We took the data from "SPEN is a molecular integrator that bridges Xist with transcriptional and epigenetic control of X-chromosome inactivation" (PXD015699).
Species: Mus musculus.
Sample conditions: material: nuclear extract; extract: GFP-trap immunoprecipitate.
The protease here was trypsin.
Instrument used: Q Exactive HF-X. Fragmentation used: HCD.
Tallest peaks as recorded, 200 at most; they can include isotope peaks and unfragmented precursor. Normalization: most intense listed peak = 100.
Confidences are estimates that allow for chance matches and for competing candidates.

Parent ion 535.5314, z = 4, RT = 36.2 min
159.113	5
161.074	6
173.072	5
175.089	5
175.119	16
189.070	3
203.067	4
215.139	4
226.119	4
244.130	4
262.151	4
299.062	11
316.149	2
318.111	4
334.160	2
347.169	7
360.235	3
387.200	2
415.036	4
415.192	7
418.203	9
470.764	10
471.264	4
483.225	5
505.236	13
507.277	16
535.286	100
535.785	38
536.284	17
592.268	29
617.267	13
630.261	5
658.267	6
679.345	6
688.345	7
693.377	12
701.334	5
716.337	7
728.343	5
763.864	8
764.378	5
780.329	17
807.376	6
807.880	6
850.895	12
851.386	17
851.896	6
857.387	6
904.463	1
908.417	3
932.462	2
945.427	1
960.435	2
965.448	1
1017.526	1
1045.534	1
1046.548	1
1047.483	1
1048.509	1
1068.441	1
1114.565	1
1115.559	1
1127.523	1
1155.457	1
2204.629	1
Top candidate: KDPSSNAAHGPLLSASVSSSVK
How sure: highly likely, 90%
Chemical formula: C90H151N27O33; Precursor mass error: -0.1 ppm; Matched intensity: 11%; Backbone bonds with an ion: 6 of 21; Protein match: Anillin (Anln, Q8K298); Residues whose order the peaks leave open: K1-D2, P3-H9, P11-S14, S16-V17, S18-K22
Marked peaks: 226.119 (b2-H2O), 244.130 (b2), 483.225 (b10^2+), 507.277 (y5), 679.345 (b14-H2O^2+), 688.345 (b14^2+), 693.377 (y7), 908.417 (b9), 965.448 (b10)